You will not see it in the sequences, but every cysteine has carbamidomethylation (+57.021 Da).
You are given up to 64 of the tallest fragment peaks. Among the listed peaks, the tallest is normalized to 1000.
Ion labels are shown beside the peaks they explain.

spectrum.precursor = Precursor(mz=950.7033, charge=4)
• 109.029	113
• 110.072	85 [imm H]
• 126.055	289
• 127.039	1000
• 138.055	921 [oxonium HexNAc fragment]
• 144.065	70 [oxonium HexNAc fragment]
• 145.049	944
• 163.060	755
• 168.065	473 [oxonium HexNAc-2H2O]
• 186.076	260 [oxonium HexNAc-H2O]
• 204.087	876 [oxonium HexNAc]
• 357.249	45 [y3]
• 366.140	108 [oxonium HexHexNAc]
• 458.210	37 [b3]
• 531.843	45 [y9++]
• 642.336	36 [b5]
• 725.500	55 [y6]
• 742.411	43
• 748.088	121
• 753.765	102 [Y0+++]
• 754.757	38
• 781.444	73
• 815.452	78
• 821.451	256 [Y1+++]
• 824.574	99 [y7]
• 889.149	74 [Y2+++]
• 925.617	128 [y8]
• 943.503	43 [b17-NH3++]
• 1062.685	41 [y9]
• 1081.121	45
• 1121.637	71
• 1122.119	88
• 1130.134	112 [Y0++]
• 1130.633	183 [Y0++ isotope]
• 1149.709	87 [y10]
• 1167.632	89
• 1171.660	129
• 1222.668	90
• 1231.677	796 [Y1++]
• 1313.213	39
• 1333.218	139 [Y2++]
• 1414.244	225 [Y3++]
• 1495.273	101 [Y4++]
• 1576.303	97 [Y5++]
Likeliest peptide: WDRIAPASN(+1540.53)VSHTVVLRPLK
Confidence in the match: probable, 90%
Alternatives: nothing close
Modified residues: an N-glycan of composition HexNAc2Hex7 on N9
Elemental formula: C160H263N33O72
Mass error: -2.4 ppm
Intensity explained: 58%
Bond coverage: 8 of 19
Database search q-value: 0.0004
Organism: Mus musculus
Stretches of unproven order: W1-R3, I4-A5, P6-V10, V15-R17, P18-K20

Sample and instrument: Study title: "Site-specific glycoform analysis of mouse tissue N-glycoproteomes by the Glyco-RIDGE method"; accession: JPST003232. The sample is from Mus musculus. The study maps site-specific N-glycoforms across six mouse tissues (kidney, liver, pancreas, spleen, stomach, testis) to compare glycan heterogeneity between tissues. It uses an MS1-based glycopeptide detection method (Glyco-RIDGE). Glycopeptides were desialylated and some were fractionated on reversed-phase (ODS) before LC-MS. Recorded for this sample: material: stomach. The protein sample was treated with trypsin for digestion. Data acquired on LTQ Orbitrap Velos.